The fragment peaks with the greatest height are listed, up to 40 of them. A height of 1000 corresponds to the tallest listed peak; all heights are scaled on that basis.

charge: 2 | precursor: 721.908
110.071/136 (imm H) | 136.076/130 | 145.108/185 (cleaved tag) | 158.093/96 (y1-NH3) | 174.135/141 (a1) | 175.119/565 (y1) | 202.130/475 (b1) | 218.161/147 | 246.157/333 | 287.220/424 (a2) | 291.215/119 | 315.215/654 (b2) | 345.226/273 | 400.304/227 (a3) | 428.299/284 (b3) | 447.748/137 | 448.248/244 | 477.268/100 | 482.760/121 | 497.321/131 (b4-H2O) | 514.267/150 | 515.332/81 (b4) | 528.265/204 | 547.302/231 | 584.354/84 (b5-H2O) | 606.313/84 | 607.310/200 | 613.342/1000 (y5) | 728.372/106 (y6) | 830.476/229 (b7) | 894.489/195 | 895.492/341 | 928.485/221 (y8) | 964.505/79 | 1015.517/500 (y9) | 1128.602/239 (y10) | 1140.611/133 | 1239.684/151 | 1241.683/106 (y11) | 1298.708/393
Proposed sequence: (itraq4)-GLLSSLDHTSIR - 99%
Share of listed intensity explained: 61% | Cleavages seen: 7 of 11 | Organism: Mus musculus

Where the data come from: The sample analysed here came from Mus musculus. The peptides come from proteins digested with trypsin. Instrument used: Q Exactive.